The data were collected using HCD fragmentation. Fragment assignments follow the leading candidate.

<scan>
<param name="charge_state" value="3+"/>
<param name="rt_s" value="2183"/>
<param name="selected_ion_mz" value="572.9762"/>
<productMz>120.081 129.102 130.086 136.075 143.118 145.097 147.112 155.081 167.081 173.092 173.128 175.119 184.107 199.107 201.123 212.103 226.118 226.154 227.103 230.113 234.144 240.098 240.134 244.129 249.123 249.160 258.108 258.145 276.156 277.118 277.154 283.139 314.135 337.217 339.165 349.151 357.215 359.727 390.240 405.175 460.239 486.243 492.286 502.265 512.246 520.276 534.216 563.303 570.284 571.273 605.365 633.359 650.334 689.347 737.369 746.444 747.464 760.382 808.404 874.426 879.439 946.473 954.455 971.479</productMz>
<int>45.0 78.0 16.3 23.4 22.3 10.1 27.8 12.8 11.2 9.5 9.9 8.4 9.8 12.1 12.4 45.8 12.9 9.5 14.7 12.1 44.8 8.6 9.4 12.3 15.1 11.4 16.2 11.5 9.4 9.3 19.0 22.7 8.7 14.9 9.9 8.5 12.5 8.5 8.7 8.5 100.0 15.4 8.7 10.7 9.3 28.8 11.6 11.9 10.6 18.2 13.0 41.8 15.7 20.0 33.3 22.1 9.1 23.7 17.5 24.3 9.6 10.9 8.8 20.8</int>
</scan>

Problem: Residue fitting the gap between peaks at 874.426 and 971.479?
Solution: Observed difference: 97.053. Matching residue: proline (P). Residue mass: 97.053.

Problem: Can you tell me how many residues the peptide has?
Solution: It contains 15 residues.

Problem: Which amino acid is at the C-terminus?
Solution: K (lysine).

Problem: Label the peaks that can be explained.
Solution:
m/z 129.10: y1-H2O
m/z 130.09: y1-NH3
m/z 136.08: imm Y
m/z 147.11: y1
m/z 173.09: y3-H2O^2
m/z 184.11: internal PN-CO
m/z 199.11: internal PE-CO
m/z 201.12: a2
m/z 212.10: internal PN
m/z 226.12: internal QP
m/z 227.10: internal PE
m/z 230.11: internal TQ
m/z 234.14: y2
m/z 244.13: internal DK
m/z 249.16: internal YL-CO
m/z 277.15: internal YL
m/z 283.14: internal PNA
m/z 314.14: internal PES
m/z 357.22: b3
m/z 390.24: internal YLI
m/z 460.24: y4
m/z 486.24: y9^2
m/z 502.27: b4-H2O
m/z 512.25: internal PNATQ
m/z 520.28: b4
m/z 570.28: y5-H2O
m/z 571.27: y5-NH3
m/z 605.37: a5
m/z 633.36: b5
m/z 689.35: y6
m/z 746.44: b6
m/z 760.38: y7
m/z 874.43: y8
m/z 954.46: y9-NH3
m/z 971.48: y9

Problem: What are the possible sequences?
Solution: LDKYLIPNATQPESK
Confidence: 99%
Other possibilities: none close
Apparently also in the isolation window: FEQEMATAASSSSLEK, 3+, precursor 572.60. Ions: y2 276.16, b2 277.12, b3 405.18, b4 534.22, y5 563.30, y6 650.33, y7 737.37, y8 808.40, y9 879.44